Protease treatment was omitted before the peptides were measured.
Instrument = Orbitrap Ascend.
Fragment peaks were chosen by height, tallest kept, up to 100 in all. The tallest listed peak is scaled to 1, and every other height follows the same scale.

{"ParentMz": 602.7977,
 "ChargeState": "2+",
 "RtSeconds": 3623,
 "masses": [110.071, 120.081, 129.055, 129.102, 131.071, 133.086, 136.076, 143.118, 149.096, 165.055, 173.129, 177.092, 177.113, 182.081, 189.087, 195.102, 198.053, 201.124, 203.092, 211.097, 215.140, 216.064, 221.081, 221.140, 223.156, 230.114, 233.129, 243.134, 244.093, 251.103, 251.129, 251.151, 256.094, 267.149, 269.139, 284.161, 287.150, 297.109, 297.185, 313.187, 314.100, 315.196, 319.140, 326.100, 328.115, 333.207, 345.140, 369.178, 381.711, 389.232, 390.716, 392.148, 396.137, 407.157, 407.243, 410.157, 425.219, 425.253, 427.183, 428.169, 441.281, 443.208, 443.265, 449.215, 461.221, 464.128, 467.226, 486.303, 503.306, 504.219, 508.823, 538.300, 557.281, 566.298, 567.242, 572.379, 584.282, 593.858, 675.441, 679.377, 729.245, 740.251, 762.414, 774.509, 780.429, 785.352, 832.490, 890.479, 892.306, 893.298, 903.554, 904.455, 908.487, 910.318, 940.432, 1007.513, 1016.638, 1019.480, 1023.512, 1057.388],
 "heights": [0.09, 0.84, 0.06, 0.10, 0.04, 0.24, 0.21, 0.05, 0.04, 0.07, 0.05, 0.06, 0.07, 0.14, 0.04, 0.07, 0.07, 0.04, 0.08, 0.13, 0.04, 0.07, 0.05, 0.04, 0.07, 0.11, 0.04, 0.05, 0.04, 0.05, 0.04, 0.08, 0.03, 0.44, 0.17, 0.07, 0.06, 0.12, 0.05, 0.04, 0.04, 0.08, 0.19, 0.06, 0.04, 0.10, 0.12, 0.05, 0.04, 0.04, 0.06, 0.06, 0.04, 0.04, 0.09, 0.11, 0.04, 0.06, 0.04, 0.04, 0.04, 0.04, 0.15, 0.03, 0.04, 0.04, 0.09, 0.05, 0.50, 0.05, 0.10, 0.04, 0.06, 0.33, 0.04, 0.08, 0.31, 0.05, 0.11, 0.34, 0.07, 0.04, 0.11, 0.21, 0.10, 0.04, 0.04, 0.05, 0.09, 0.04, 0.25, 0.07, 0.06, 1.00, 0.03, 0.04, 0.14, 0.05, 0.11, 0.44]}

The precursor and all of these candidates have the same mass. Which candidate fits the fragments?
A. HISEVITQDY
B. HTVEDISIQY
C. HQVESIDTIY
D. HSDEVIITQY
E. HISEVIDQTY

Pick A, HISEVITQDY.

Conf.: very strong
Peak labels: 182.081 (y_1), 297.109 (y_2), 251.151 (b_2), 467.226 (b_4), 566.298 (b_5), 679.377 (b_6), 780.429 (b_7), 390.716 (b_7++), 908.487 (b_8), 1023.512 (b_9), 407.157 (y_3-H2O), 449.215 (b_4-H2O), 762.414 (b_7-H2O), 381.711 (b_7-H2O++), 890.479 (b_8-H2O), 223.156 (a_2), 538.300 (a_5), 110.071 (H immonium), 136.076 (Y immonium)